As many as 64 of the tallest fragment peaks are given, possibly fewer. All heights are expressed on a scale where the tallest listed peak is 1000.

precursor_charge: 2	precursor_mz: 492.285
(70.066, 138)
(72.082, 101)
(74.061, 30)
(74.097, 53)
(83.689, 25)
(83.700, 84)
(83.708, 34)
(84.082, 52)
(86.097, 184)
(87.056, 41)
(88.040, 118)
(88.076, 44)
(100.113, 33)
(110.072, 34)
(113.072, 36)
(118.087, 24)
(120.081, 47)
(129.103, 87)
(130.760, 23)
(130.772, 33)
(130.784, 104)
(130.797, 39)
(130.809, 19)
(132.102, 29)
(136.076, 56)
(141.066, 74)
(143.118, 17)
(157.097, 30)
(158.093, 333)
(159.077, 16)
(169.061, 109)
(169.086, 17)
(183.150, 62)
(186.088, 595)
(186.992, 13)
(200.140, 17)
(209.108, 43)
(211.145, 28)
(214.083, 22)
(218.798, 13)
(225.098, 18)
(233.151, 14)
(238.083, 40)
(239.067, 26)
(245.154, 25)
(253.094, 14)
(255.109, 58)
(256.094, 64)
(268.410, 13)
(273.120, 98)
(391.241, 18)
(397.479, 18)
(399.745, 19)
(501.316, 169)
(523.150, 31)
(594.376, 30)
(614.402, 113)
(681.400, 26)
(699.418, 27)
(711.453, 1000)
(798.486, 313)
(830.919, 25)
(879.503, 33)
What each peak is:
- y1, 118.087
- y4, 501.316
- y5, 614.402
- y6, 711.453
- y7, 798.486
- y7^2+, 399.745
- b2, 186.088
- b3, 273.120
- b2-17, 169.061
- b3-18, 255.109
- b3-17, 256.094
- a1, 87.056
- a2, 158.093
- int(AS-18), 141.066
- int(AS), 159.077
- int(PI-28), 183.150
- int(PI), 211.145
- int(PINRI), 594.376
- imm P, 70.066
- imm V, 72.082
- imm L/I, 86.097
Best hit: NASPINRIV
Chance of being right: 99%
Mods: none
Calculated mass: 982.5560 Da
Backbone bonds with an ion: 5 of 8
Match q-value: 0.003
Organism: Homo sapiens

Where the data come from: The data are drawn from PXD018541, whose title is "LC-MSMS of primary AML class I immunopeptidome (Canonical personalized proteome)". The sample was taken from Homo sapiens. Peptides analyzed as is, no protease digest. The mass spectrometer used for acquisition was Q Exactive HF.